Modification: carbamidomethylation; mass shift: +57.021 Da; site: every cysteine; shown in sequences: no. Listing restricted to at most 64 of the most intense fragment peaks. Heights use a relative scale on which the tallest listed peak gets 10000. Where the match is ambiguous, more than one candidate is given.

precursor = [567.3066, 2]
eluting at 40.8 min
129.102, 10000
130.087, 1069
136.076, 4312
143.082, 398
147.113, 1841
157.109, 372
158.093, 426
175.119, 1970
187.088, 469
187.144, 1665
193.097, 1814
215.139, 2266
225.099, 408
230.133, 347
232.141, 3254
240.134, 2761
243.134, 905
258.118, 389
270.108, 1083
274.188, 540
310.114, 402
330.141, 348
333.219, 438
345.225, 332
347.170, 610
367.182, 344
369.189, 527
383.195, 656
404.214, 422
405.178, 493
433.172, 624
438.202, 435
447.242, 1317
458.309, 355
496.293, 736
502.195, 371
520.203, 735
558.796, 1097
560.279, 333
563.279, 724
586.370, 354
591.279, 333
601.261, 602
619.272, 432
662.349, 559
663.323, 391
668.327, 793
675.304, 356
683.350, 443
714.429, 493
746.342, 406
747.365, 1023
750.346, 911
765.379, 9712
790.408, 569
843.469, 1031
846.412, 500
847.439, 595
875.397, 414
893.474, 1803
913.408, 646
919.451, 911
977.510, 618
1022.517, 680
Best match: RPDGSAVYLR
ID confidence: probable
Mods: none; Formula: C49H80N16O15; Precursor mass error: -0.2 ppm; Share of listed intensity explained: 14%; Backbone bonds with an ion: 5 of 9; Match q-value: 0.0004
Labelled peaks: 136.076 -> imm Y, 157.109 -> y1-H2O, 158.093 -> y1-NH3, 175.119 -> y1, 369.189 -> b3, 558.796 -> parent-NH3 2+, 683.350 -> b7, 846.412 -> b8, 977.510 -> y9

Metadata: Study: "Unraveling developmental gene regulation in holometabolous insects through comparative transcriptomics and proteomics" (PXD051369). Taxonomy: Bombyx mori. Protease for the digest: trypsin. The fragmentation method was HCD, and the measurements were made on Orbitrap Exploris 480.